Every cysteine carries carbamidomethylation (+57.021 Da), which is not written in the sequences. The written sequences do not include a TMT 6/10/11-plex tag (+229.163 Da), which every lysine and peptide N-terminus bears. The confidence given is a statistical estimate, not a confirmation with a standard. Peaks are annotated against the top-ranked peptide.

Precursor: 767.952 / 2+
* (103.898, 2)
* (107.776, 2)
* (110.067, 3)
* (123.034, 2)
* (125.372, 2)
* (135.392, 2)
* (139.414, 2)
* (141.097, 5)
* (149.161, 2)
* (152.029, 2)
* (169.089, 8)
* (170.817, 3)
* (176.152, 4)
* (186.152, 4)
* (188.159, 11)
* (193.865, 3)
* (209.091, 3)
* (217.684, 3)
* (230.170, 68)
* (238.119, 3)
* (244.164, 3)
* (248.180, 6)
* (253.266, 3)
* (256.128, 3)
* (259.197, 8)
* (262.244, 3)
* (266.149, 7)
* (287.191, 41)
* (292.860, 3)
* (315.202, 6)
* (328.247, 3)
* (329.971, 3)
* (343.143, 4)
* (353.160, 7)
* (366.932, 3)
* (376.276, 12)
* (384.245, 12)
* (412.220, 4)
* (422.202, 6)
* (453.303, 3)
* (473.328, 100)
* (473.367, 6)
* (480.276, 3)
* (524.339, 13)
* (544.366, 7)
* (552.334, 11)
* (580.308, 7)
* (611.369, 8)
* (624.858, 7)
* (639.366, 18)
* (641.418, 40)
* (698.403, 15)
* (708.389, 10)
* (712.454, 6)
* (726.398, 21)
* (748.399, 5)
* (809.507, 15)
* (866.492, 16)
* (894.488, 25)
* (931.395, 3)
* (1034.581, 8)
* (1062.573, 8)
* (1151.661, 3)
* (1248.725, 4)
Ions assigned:
mz,ion
376.276,y1 +K
473.328,y2 +P
544.366,y3 +A
641.418,y4 +P
712.454,y5 +A
809.507,y6 +P
1151.661,y10
1248.725,y11 +P
624.858,y11(2+)
287.191,b1 +G
384.245,b2 +P
552.334,b4 +PA
639.366,b5 +S
726.398,b6 +S
894.488,b8 +PA
1062.573,b10 +PA
708.389,b6-18
259.197,a1
453.303,a3
524.339,a4
611.369,a5
698.403,a6
866.492,a8
1034.581,a10
238.119,internal PAS-18
256.128,internal PAS
266.149,internal PPA
230.170,intact tag
ID: GPPASSPAPAPK
Conf.: 0.99
Elemental formula: C64[13C]8H117N15[15N]2O19 | Theoretical neutral mass: 1533.8921 Da | Bond coverage: 10 of 11 | Species: Homo sapiens

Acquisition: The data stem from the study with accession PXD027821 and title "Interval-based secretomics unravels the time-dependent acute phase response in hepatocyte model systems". The analysed material came from Homo sapiens. The study measures time-resolved protein secretion of the hepatocyte cell lines HepG2 and HepaRG after acute-phase stimulation with IL1b or IL6, using short serum-free collection windows over several days. It also tests ADAM and matrix metalloprotease inhibitors, such as TAPI-0, for their effect on cell surface shedding. Samples were multiplexed with TMT labels. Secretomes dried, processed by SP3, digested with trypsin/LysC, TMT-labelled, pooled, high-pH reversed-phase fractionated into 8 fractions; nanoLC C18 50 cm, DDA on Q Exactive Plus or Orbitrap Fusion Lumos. Sample details: material: secretome (cell culture supernatant). The peptides result from digestion with trypsin.